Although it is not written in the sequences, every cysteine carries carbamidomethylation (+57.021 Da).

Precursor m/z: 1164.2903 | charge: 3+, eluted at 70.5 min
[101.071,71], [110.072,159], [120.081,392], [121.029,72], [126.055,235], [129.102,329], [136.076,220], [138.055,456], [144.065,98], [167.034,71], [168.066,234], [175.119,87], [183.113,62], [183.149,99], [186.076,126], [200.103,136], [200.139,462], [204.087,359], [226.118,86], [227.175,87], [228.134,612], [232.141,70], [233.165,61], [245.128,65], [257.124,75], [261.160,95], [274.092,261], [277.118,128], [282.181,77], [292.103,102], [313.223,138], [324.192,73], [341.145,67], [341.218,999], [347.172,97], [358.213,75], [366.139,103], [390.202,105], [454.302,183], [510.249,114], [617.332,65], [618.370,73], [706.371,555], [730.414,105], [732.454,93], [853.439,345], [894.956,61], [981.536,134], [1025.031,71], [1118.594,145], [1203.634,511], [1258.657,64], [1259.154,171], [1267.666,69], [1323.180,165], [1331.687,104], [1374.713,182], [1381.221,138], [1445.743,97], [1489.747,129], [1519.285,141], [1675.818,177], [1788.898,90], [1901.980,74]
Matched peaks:
y1	175.12
y2	232.14
y4	510.25
y6	706.37
y7	853.44
y8	981.54
y9	1118.59
y11	1374.71
y12	1489.75
y13	1675.82
y14	1788.90
y14++	894.96
y15	1901.98
y16++	1025.03
y19++	1203.63
y20++	1267.67
y21++	1331.69
y22++	1381.22
y23++	1445.74
y24++	1519.29
b2	228.13
b3	341.22
b4	454.30
b6	730.41
y20-H2O++	1258.66
y20-NH3++	1259.15
y21-NH3++	1323.18
b3-NH3	324.19
a2	200.14
a3	313.22
internal-QP	226.12
internal-LL	227.18
internal-LF-CO	233.17
internal-PF	245.13
internal-QQ	257.12
internal-LF	261.16
internal-FE	277.12
internal-PFL	358.21
internal-LFE	390.20
internal-PFLFL	618.37
Imm-Q	101.07
Imm-H	110.07
Imm-F	120.08
Top hit: NLLLFEVQQPFLFLLWDQQHKFPVFMGR (prob. 0.99)
Chemical formula: C170H248N40O38S
Bonds covered: 21 of 27
Neutral mass: 3489.849 Da
Residues whose order the peaks leave open: N1-L2, P10-L12, P23-V24, F25-M26

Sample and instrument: The enzyme used for digestion was trypsin. MS used: Q Exactive HF-X.